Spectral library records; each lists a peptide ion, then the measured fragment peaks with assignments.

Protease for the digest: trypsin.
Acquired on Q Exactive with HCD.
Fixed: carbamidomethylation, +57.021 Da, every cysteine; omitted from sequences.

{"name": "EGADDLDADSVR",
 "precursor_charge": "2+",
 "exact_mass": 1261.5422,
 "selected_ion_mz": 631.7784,
 "x": [129.103,136.076,141.066,159.077,169.061,173.129,175.119,187.072,189.087,201.124,212.104,215.139,231.062,240.098,243.134,244.093,274.187,283.140,284.088,284.161,288.203,297.121,302.098,302.171,309.120,314.208,315.130,355.125,361.220,403.206,417.247,424.147,452.143,470.152,476.248,490.238,519.217,528.770,529.270,545.304,547.285,577.270,598.842,622.807,634.292,644.301,656.344,662.312,673.363,763.334,775.397,816.367,820.355,833.397,846.410,890.424,931.388,946.481,949.400,960.480,1005.451,1062.484,1075.541,1076.489],
 "intensity": [12,5,7,5,7,15,20,21,4,21,8,6,5,7,8,8,2,6,5,11,10,2,7,2,7,4,19,21,33,4,5,10,20,37,17,4,2,5,9,7,52,2,38,4,22,5,4,100,16,6,42,7,36,42,2,35,6,18,24,3,27,11,4,7],
 "ann": ["","","","a(2)","b(2)-H2O","","y(1)","b(2)","","","","","internal DD","b(3)-H2O","","internal GAD","y(2)","","","","","","internal ADD","","","","","b(4)-H2O","y(3)","","","","","b(5)-H2O","y(4)","","","","y(5)-H2O","","y(5)","","","","","y(6)-H2O","","y(6)","","","y(7)","","","","","y(8)","","","","","y(9)","","","y(10)"]}
ID confidence: confident

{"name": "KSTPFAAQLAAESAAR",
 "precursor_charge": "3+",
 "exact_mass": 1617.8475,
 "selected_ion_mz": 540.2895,
 "x": [120.081,129.103,130.065,136.076,141.102,143.082,159.092,169.097,173.129,175.120,183.077,183.149,185.129,199.181,200.103,201.123,211.144,246.157,261.156,272.172,282.182,308.171,316.166,316.674,317.187,324.228,352.193,360.199,367.271,387.202,395.266,404.225,449.742,459.269,485.285,504.812,515.261,533.269,561.305,572.314,604.305,614.327,632.341,664.304,675.343,685.401,689.353,703.372,720.405,730.415,777.396,788.427,795.404,798.484,813.426,814.412,827.466,831.439,835.405,911.567,916.486,944.519,1111.547,1112.534],
 "intensity": [7,12,4,12,14,6,7,24,10,12,4,11,7,8,14,7,13,3,7,9,23,9,7,7,9,8,14,4,8,7,15,50,4,10,8,10,16,44,9,51,99,7,33,4,100,84,4,18,4,4,9,38,4,80,7,4,7,58,8,35,7,8,12,12],
 "ann": ["F immonium","","","","","internal AA","","","","y(1)","","","internal LA","","internal AQ","","","y(2)","","","","","internal PFA","b(6) 2+","","","b(7) 2+","","","y(4)-NH3","","y(4)","y(9)-H2O 2+","","","","y(5)-H2O","y(5)","b(5)","","y(6)","b(6)-H2O","b(6)","","y(7)","","","b(7)","","","","y(8)","","","b(8)-H2O","b(8)-NH3","","b(8)","","","y(9)","b(9)","",""]}
ID confidence: confident